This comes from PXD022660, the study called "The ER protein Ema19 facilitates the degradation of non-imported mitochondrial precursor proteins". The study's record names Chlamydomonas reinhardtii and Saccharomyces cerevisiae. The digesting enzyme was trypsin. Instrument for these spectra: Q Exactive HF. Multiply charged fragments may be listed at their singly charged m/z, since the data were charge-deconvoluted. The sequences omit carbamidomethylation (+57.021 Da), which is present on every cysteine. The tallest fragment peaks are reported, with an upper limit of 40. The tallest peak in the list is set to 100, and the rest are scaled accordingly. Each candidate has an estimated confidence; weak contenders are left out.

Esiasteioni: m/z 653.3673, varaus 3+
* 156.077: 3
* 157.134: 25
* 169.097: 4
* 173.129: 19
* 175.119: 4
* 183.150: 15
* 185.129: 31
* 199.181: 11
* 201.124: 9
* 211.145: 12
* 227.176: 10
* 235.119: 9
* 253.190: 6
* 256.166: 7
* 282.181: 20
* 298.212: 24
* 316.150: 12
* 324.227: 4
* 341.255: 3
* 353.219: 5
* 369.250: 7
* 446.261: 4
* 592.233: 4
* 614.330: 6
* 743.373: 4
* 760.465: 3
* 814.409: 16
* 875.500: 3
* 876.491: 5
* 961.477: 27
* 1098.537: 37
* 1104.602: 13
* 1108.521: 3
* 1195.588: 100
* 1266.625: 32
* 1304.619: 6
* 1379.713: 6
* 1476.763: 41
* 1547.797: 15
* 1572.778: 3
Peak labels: 175.12 [y1] | 614.33 [y4] | 743.37 [y5] | 814.41 [y6] | 961.48 [y7] | 1098.54 [y8] | 1195.59 [y9] | 1266.63 [y10] | 1379.71 [y11] | 1476.76 [y12] | 1547.80 [y13] | 185.13 [b2] | 298.21 [b3] | 157.13 [a2] | 169.10 [internal-AP] | 183.15 [internal-PI-CO] | 199.18 [internal-LL-CO] | 211.15 [internal-PI] | 227.18 [internal-LL] | 235.12 [internal-PH] | 282.18 [internal-LAP] | 353.22 [internal-APIA]
Possible sequences:
1. ALLLAPIAPHFAEYIYR - 0.99
Formula: C96H144N22O22 | Monoisotopic mass: 1957.0826 Da | Matched intensity: 80% | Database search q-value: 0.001 | Protein match: Leucine--tRNA ligase, cytoplasmic (CDC60, P26637) | Protein positions: 867-883 | Protein's organism: Saccharomyces cerevisiae | Precursor neutral mass: 1957.080 Da | Specificity: one end was not made by the enzyme | Residues whose order the peaks leave open: A1-L2, Y14-Y16